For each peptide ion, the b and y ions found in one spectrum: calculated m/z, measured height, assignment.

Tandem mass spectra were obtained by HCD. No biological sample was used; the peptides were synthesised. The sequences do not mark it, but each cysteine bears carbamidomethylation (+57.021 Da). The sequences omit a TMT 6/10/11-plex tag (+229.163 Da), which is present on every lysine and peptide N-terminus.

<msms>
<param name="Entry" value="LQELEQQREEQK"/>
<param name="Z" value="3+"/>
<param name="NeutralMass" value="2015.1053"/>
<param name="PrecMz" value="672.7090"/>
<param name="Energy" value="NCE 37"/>
<mz_values>343.254 376.276 459.764 471.313 504.334 523.793 587.823 600.355 627.854 633.377 652.344 692.375 708.886 713.440 756.896 762.419 773.407 820.926 837.436 842.482 918.521 970.541 1098.599 1174.638 1303.680 1512.786 1545.807</mz_values>
<intensity_values>62 56 11 40 62 9 75 100 25 44 15 9 58 67 38 56 33 16 78 100 4 33 13 4 5 4 4</intensity_values>
<ion>"b1" "y1" "y5(2+)" "b2" "y2" "y6(2+)" "y7(2+)" "b3" "b8(2+)" "y3" "y8(2+)" "b9(2+)" "y9(2+)" "b4" "b10(2+)" "y4" "y10(2+)" "b11(2+)" "y11(2+)" "b5" "y5" "b6" "b7" "y7" "y8" "b10" "y10"</ion>
</msms>

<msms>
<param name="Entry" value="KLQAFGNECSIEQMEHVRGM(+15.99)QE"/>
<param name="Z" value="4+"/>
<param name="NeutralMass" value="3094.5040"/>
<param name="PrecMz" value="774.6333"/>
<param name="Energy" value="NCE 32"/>
<mz_values>148.060 276.119 294.218 350.760 414.789 436.706 450.308 501.227 523.842 552.352 566.747 587.428 609.374 636.277 673.895 695.298 735.345 753.911 787.729 797.427 820.752 853.969 872.404 872.786 918.490 982.519 1001.447 1112.561 1132.487 1260.546 1389.589</mz_values>
<intensity_values>8 8 5 7 14 16 20 3 21 12 5 3 34 18 42 9 19 40 17 100 7 36 22 8 41 21 18 9 14 8 8</intensity_values>
<ion>"y1" "y2" "b1(2+)" "b2(2+)" "b3(2+)" "y7(2+)" "b4(2+)" "y8(2+)" "b5(2+)" "b6(2+)" "y9(2+)" "b1" "b7(2+)" "y5" "b8(2+)" "y11(2+)" "y6" "b9(2+)" "b16(3+)" "b10(2+)" "b17(3+)" "b11(2+)" "y7" "b18(3+)" "b12(2+)" "b13(2+)" "y8" "b15(2+)" "y9" "y10" "y11"</ion>
</msms>

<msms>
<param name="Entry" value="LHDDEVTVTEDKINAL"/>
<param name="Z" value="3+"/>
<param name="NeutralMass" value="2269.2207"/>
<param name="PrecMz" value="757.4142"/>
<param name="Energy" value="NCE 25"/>
<mz_values>203.139 317.182 343.254 355.687 420.208 430.266 469.743 480.313 520.267 566.824 569.801 595.340 620.325 684.846 710.367 742.359 787.524 839.410 902.551 920.988 938.478 977.530 1031.593 1034.552 1039.526 1132.641 1138.594 1231.710 1332.757</mz_values>
<intensity_values>9 9 7 12 72 9 79 5 100 9 26 7 37 9 7 12 14 19 28 54 33 54 28 7 16 49 14 7 9</intensity_values>
<ion>"y2" "y3" "b1" "b4(2+)" "b5(2+)" "y4" "b6(2+)" "b2" "b7(2+)" "y8(2+)" "b8(2+)" "b3" "b9(2+)" "b10(2+)" "b4" "b11(2+)" "y5" "b5" "y6" "b12(2+)" "b6" "b13(2+)" "y7" "b14(2+)" "b7" "y8" "b8" "y9" "y10"</ion>
</msms>

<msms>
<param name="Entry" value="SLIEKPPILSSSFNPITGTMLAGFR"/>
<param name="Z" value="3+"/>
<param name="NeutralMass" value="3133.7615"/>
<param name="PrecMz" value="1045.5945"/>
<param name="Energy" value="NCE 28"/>
<mz_values>175.119 317.202 515.339 543.370 563.865 582.316 668.934 672.413 725.476 768.992 812.508 852.440 856.024 929.558 953.487 986.580 1029.671 1053.556 1091.648 1163.624 1277.667 1296.707 1424.735 1598.800</mz_values>
<intensity_values>5 9 38 13 7 11 44 8 37 16 23 17 29 17 30 100 18 14 12 52 17 11 9 8</intensity_values>
<ion>"y1" "b1" "b5(2+)" "b3" "b6(2+)" "y11(2+)" "b8(2+)" "b4" "b9(2+)" "b10(2+)" "b11(2+)" "y8" "b12(2+)" "b13(2+)" "y9" "b14(2+)" "b5" "y20(2+)" "b16(2+)" "y11" "y12" "y22(2+)" "y13" "y15"</ion>
</msms>

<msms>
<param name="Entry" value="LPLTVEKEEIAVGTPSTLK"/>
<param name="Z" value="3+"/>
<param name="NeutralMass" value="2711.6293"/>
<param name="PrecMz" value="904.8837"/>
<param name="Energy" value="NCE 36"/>
<mz_values>343.254 376.276 387.750 440.307 489.360 553.391 590.407 620.407 654.439 677.440 684.929 749.450 753.507 774.492 805.992 841.511 875.540 882.550 891.045 916.051 919.556 932.561 970.079 980.572 1030.106 1031.630 1062.122 1080.630 1102.667 1112.646 1137.172 1169.188 1185.698 1215.751 1344.794 1473.836 1497.893 1610.977 1682.014 1781.083</mz_values>
<intensity_values>100 36 5 3 11 6 9 7 7 6 12 44 5 74 32 51 11 7 28 11 17 51 21 7 6 23 1 7 26 2 3 2 85 10 6 3 3 2 2 2</intensity_values>
<ion>"b1" "y1" "y5(2+)" "b2" "y2" "b3" "y3" "b7(2+)" "b4" "y4" "b8(2+)" "b9(2+)" "b5" "y5" "b10(2+)" "b11(2+)" "y6" "b6" "b12(2+)" "y13(2+)" "b13(2+)" "y7" "b14(2+)" "y14(2+)" "y15(2+)" "y8" "b16(2+)" "y16(2+)" "y9" "b17(2+)" "y17(2+)" "b18(2+)" "y18(2+)" "y10" "y11" "y12" "b9" "b10" "b11" "b12"</ion>
</msms>

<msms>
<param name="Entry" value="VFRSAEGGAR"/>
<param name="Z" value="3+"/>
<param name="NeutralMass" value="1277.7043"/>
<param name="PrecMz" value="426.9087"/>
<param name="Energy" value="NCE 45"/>
<mz_values>175.119 245.124 246.156 303.178 316.708 329.239 360.199 395.742 402.210 460.264 475.744 476.307 488.774 489.242 517.285 560.279 647.311</mz_values>
<intensity_values>100 3 7 12 16 94 89 10 4 18 11 31 10 36 10 24 51</intensity_values>
<ion>"y1" "y5(2+)" "y2" "y3" "b3(2+)" "b1" "y4" "b5(2+)" "y8(2+)" "b6(2+)" "y9(2+)" "b2" "b7(2+)" "y5" "b8(2+)" "y6" "y7"</ion>
</msms>

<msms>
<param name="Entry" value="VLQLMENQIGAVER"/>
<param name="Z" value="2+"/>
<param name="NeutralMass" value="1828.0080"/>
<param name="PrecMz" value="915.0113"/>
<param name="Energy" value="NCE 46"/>
<mz_values>175.119 304.162 329.239 403.230 442.323 474.267 531.289 570.381 644.373 683.465 772.431 814.506 886.474 943.548 1015.517 1057.591 1146.557 1185.650 1259.641 1387.700 1500.784</mz_values>
<intensity_values>68 8 100 5 54 6 16 79 8 47 5 18 12 12 4 6 6 2 4 2 3</intensity_values>
<ion>"y1" "y2" "b1" "y3" "b2" "y4" "y5" "b3" "y6" "b4" "y7" "b5" "y8" "b6" "y9" "b7" "y10" "b8" "y11" "y12" "y13"</ion>
</msms>

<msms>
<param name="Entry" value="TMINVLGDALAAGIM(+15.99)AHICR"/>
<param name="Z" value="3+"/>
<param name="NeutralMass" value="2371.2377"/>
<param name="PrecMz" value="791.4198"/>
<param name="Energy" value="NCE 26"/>
<mz_values>487.239 522.758 558.276 656.330 788.454 803.365 973.471 1044.508 1115.545 1144.623</mz_values>
<intensity_values>33 33 33 33 100 67 100 67 67 33</intensity_values>
<ion>"y8(2+)" "y9(2+)" "y10(2+)" "y5" "b5" "y6" "y8" "y9" "y10" "b9"</ion>
</msms>

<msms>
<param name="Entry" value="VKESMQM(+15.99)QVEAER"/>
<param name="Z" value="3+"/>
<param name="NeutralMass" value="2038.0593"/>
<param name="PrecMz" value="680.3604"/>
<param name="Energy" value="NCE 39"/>
<mz_values>175.119 304.162 329.239 343.752 375.199 408.273 451.789 504.241 517.309 581.339 603.310 654.856 718.886 731.368 832.941 868.460 1033.612</mz_values>
<intensity_values>100 4 23 12 46 46 46 19 46 85 19 8 12 19 4 8 8</intensity_values>
<ion>"y1" "y2" "b1" "b2(2+)" "y3" "b3(2+)" "b4(2+)" "y4" "b5(2+)" "b6(2+)" "y5" "b7(2+)" "b8(2+)" "y6" "b10(2+)" "b11(2+)" "b5"</ion>
</msms>